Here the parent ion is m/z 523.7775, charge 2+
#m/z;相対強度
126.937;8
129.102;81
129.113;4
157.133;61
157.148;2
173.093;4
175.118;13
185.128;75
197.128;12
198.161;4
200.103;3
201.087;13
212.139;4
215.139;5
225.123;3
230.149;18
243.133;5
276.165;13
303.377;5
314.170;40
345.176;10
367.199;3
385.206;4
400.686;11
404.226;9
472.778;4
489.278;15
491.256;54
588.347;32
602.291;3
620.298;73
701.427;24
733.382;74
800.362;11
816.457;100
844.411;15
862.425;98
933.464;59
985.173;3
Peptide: LAELESQTR
How sure: firm, 99%
Alternative assignments: none close
Modified residues: none; Elemental formula: C43H75N13O17; Monoisotopic mass: 1045.5404 Da; Explained intensity: 64%; Cleavages seen: 8 of 8; Observed mass: 1045.540 Da
Ions assigned: 175.118 (y1), 276.165 (y2), 404.226 (y3), 491.256 (y4), 620.298 (y5), 733.382 (y6), 367.199 (y6²⁺), 862.425 (y7), 933.464 (y8), 185.128 (b2), 314.170 (b3), 602.291 (y5-H2O), 844.411 (y7-H2O), 157.133 (a2), 173.093 (AE-CO internal), 201.087 (AE internal), 215.139 (EL-CO internal), 225.123 (EL-H2O internal), 243.133 (EL internal), 129.113 (imm(R))

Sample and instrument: The proteins underwent trypsin digestion. Frag. method: HCD.